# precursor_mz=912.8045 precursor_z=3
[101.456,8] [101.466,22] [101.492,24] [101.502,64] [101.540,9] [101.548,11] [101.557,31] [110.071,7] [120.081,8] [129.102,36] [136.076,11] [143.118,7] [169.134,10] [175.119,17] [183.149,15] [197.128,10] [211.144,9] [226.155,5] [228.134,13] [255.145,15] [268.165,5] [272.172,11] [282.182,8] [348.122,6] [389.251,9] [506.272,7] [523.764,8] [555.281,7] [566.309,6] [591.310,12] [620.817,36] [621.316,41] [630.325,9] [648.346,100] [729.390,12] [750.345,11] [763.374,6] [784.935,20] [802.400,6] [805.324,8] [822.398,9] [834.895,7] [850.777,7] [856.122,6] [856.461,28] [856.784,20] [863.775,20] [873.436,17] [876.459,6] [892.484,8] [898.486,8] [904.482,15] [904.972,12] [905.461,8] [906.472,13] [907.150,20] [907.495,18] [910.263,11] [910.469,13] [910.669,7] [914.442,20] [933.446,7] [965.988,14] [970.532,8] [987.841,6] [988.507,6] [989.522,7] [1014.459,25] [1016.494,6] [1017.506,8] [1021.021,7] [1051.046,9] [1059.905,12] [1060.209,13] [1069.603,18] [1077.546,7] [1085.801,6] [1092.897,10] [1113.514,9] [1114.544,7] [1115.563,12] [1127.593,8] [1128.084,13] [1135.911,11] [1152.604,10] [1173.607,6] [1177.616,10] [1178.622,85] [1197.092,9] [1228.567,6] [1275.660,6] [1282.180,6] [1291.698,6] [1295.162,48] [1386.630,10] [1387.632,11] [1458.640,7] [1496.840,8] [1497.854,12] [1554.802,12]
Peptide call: AGVLPVAQYAVPIAGTDVTYEDLSMR
ID confidence: high, 90%
PTMs: none
Bond coverage: 10 of 25
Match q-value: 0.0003
Protein match: Putative sigma E regulatory protein, MucB/RseB (Amuc_1499, B2UL48)
Location: 107-132
Measured neutral mass: 2735.392 Da
Explained peaks:
imm. Y: 136.076
y1: 175.119
b3: 228.134
y4: 506.272
y6: 750.345
b10: 970.532
y8: 1014.459
b11: 1069.603
y9: 1113.514
y10: 1228.567
y12: 1386.630
y12 M+1: 1387.632

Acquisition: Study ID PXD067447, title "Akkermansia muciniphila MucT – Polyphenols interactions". Species of origin: Akkermansia muciniphila ATCC BAA-835. Recorded for this sample: strain: MucT (ATCC BAA-835); material: cells; medium: basal medium; treatment: vehicle control; time: 21 h. Cleaved with trypsin. Instrument and fragmentation method: Orbitrap Exploris 480, HCD.